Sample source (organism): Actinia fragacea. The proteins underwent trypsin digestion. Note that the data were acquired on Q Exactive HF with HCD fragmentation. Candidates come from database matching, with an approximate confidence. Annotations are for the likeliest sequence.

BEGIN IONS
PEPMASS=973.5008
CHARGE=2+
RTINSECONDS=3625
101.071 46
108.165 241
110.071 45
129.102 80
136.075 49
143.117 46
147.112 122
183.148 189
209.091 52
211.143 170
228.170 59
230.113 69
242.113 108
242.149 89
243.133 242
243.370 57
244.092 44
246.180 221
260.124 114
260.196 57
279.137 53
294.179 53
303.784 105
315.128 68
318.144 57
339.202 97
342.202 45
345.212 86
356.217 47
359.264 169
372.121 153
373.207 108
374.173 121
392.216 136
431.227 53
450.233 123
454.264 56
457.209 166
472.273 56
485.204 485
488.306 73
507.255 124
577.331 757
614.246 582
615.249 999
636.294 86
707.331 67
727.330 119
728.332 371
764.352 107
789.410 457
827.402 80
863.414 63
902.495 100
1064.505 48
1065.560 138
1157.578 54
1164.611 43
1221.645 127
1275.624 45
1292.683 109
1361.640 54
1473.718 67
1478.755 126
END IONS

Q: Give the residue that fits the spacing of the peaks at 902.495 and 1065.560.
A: The residue matching the gap of 163.065 is tyrosine (Y), residue mass 163.063.

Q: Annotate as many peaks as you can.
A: immonium Q 101.071, y1-H2O 129.102, immonium Y 136.075, y1 147.112, b2-H2O 209.091, y2 260.196, internal-QGE 315.128, internal-PGY 318.144, internal-PIQ 339.202, internal-PGYL 431.227, b4-H2O 450.233, b5-H2O 507.255, y5 577.331, b6-H2O 636.294, b7-H2O 707.331, b8-H2O 764.352, y7 789.410, b9-H2O 863.414, y8 902.495, y9 1065.560, b11 1157.578, y11 1221.645, y12 1292.683, y14 1478.755

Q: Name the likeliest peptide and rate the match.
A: EPIQGEAGVYIPDPGYLK
Reliability: secure
Could also be: none close

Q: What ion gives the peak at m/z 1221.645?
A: m/z 1221.645, ion y11, the last 11 residues (GVYIPDPGYLK), charge 1+.

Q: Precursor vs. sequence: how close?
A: We calculate m/z 973.4989, so the error is +1.9 ppm.

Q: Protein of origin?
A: Ornithine aminotransferase (LOC116303457, A0A6P8IRH7, Actinia tenebrosa), residues 223 to 240.